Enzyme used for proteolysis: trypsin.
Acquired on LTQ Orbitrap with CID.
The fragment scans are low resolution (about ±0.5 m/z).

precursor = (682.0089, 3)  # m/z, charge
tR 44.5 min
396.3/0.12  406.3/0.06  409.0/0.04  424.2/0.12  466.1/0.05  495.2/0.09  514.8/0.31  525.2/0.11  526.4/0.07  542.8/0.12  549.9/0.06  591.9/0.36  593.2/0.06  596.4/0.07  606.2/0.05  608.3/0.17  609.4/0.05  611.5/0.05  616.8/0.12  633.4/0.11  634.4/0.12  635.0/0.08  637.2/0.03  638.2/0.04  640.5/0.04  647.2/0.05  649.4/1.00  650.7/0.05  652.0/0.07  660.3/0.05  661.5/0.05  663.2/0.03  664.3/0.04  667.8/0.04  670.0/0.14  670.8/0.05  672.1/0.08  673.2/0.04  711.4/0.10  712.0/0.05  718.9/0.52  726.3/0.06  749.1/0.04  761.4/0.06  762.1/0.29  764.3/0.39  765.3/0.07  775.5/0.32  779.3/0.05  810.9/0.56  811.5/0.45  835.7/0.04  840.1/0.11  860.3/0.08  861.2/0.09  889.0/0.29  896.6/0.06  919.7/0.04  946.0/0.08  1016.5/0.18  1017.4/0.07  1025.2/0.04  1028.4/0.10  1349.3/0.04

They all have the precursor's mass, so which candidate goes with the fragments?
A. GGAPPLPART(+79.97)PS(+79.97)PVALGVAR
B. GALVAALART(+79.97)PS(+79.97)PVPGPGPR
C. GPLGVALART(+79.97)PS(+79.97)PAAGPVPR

C
How many b and y ions match? 4 for A, 4 for B and 18 for C.

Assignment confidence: 0.99
Identified fragments: 424.2 (b5) | 495.2 (b6) | 514.8 (y10^2) | 525.2 (y5) | 591.9 (b12-H3PO4^2) | 608.3 (b7) | 609.4 (b7 13C) | 634.4 (y12-H3PO4^2) | 649.4 (precursor-H3PO4^3) | 670.0 (y13-H3PO4^2) | 711.4 (b15-H3PO4^2) | 718.9 (y13^2) | 726.3 (y14-H3PO4^2) | 762.1 (y15-H3PO4^2) | 764.3 (y8) | 765.3 (y8 13C) | 775.5 (y14^2) | 810.9 (y15^2) | 840.1 (y17-H3PO4^2) | 860.3 (y16^2) | 889.0 (y17^2) | 896.6 (y18-H3PO4^2) | 1016.5 (b10) | 1017.4 (b10 13C) | 1028.4 (y10)